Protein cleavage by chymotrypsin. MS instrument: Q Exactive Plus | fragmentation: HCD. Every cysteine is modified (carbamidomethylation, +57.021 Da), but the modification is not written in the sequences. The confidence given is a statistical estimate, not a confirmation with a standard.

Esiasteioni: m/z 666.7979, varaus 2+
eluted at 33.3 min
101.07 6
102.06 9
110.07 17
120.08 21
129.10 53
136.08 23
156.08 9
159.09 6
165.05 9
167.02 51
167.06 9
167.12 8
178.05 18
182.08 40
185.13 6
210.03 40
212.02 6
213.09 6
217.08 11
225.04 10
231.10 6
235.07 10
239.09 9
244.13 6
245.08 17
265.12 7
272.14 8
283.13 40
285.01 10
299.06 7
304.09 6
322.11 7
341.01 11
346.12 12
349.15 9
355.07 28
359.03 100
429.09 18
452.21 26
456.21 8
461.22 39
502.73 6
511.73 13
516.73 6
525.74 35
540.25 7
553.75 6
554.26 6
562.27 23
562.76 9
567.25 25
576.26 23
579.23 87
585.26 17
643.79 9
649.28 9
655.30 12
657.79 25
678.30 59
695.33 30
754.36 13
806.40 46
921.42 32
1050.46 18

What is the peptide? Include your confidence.
RFCDVKDETY (confidence 99%)

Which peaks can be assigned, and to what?
579.23 -> b4, 678.30 -> b5, 806.40 -> b6, 182.08 -> y1, 283.13 -> y2, 461.22 -> b7++, 525.74 -> b8++, 921.42 -> b7, 452.21 -> b7-H2O++, 567.25 -> b9-H2O++, 657.79 -> parent-H2O++, 136.08 -> Y immonium, 576.26 -> b9++, 120.08 -> F immonium, 1050.46 -> b8, 245.08 -> internal DE, 754.36 -> y6, 346.12 -> internal DET, 655.30 -> y5, 217.08 -> internal DE-CO, 102.06 -> E immonium, 265.12 -> y2-H2O, 213.09 -> internal ET-H2O, 231.10 -> internal ET, 516.73 -> b8-H2O++, 244.13 -> internal KD

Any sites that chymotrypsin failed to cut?
The sequence shows 1: after F2.

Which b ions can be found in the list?
b4, b5, b6, b7, b8 and b9.

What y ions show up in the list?
y1, y2, y5 and y6.